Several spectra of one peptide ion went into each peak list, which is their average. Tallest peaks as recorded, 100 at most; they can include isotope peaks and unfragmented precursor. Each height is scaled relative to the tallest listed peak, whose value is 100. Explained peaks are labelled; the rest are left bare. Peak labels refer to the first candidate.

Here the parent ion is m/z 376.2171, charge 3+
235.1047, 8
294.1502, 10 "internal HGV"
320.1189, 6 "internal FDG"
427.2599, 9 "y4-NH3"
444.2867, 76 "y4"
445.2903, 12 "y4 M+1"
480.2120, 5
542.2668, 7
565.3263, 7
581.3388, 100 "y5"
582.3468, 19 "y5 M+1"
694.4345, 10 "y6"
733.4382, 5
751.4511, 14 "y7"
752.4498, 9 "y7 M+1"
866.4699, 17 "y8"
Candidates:
1. LFDGLHGVLR: 99%
PTMs: none
Calculated mass: 1125.6295 Da
Bond coverage: 5 of 9

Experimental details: The specimen is from Zea mays. Tandem mass spectra were obtained by CID.